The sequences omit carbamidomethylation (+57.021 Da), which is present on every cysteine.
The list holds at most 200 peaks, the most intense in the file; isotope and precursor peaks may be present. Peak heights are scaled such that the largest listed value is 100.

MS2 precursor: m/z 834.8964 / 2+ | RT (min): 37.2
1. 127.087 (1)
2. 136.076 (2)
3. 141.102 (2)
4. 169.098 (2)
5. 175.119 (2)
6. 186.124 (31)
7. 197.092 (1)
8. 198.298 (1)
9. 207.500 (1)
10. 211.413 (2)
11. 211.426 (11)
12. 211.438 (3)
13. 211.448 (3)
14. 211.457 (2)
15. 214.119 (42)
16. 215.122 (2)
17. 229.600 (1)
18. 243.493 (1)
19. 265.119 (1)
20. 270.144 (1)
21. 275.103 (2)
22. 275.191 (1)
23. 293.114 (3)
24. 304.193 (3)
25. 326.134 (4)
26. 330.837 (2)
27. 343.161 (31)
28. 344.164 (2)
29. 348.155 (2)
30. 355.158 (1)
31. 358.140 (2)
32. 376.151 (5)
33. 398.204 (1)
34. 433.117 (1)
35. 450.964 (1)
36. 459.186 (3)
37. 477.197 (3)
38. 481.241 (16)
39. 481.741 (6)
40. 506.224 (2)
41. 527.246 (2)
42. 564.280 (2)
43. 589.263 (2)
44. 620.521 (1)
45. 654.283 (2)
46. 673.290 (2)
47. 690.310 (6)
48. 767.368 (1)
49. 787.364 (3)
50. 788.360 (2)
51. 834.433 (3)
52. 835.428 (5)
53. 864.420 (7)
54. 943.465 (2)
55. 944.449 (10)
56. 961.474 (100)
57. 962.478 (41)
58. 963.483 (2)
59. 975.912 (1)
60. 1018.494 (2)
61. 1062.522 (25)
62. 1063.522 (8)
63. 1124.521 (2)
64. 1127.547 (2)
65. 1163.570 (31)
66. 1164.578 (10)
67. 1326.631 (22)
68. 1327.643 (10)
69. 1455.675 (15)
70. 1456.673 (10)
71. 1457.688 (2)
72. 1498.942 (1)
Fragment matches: [(175.119, "y1 +R"), (654.283, "y5"), (767.368, "y6 +L"), (864.420, "y7 +P"), (961.474, "y8 +P"), (481.241, "y8^2"), (1062.522, "y9 +T"), (1163.570, "y10 +T"), (1326.631, "y11 +Y"), (1455.675, "y12 +E"), (214.119, "b2 +NV"), (343.161, "b3 +E"), (506.224, "b4 +Y"), (943.465, "y8-18"), (944.449, "y8-17"), (197.092, "b2-17"), (326.134, "b3-17"), (589.263, "b5-18"), (690.310, "b6-18"), (787.364, "b7-18"), (186.124, "a2"), (265.119, "internal-YT"), (275.103, "internal-EY-18"), (293.114, "internal-EY"), (136.076, "imm. Y"), (215.122, "b2+i"), (344.164, "b3+i"), (481.741, "y8^2+i"), (962.478, "y8+i"), (963.483, "y8+2i"), (1063.522, "y9+i"), (1164.578, "y10+i"), (1327.643, "y11+i"), (1456.673, "y12+i"), (1457.688, "y12+2i")]
Proposed peptide: NVEYTTPPLNSYDR 99%
Chemical formula: C73H109N19O26
Monoisotopic mass: 1667.7791 Da
Precursor error: -0.5 ppm
Share of listed intensity explained: 85%
Bonds covered: 9 of 13
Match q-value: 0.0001
Taxon: Synechocystis sp.
Neutral mass: 1667.778 Da
Order not fixed by the main ion series: N1-V2, N10-D13

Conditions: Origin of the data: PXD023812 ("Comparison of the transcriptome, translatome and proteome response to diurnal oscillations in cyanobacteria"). Taxon: Synechocystis sp. PCC 6803 substr. GT-I. Recorded for this sample: strain: PCC 6803 substrain GT-I; material: cells; medium: BG-11; setting: turbidostat photobioreactor, artificial day-night light regime, 7% CO2. Protease for the digest: trypsin. Instrument = Q Exactive HF; fragmentation = HCD.